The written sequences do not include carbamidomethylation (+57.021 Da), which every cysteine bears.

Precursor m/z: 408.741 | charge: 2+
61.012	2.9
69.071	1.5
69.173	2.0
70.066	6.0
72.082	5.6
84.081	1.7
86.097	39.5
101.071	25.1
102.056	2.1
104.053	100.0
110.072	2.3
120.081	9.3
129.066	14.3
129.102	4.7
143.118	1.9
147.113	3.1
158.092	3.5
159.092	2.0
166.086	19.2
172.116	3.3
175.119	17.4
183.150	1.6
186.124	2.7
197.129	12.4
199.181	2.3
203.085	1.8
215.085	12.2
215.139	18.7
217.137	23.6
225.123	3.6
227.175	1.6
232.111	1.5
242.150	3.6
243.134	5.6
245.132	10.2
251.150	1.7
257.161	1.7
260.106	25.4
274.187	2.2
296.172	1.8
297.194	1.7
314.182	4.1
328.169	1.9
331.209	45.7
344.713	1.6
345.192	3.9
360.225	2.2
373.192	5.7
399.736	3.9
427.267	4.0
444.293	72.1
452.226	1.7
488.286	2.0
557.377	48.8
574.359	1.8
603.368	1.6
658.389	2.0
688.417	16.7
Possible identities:
* GAMLLGVR (0.99)
Bond coverage: 6 of 7
From protein: Aconitate hydratase (acnA, A0A3G8M8R7)
Residues: 795-802
Measured neutral mass: 815.467 Da
Order not fixed by the main ion series: G1-A2
Assigned peaks: imm(V) = 72.082 | imm(L/I) = 86.097 | a(2) = 101.071 | imm(M) = 104.053 | b(2) = 129.066 | y(1)-17 = 158.092 | y(1) = 175.119 | internal-LL-28 = 199.181 | internal-AM = 203.085 | internal-ML-28 = 217.137 | internal-LL = 227.175 | a(3) = 232.111 | internal-ML = 245.132 | y(2)-17 = 257.161 | b(3) = 260.106 | y(2) = 274.187 | y(3)-17 = 314.182 | y(3) = 331.209 | y(6)(2+) = 344.713 | b(4) = 373.192 | prec-18(2+) = 399.736 | y(4)-17 = 427.267 | y(4) = 444.293 | y(5) = 557.377 | y(6) = 688.417

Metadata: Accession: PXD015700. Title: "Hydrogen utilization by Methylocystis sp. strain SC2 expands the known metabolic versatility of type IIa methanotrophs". Sampled organism(s): Methylocystis hydrogenophila. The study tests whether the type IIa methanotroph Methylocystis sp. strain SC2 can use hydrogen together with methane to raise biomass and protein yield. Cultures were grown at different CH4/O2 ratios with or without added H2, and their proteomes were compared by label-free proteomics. Sample details: strain: SC2; material: cells. The digesting enzyme was trypsin. For these measurements the instrument was Q Exactive.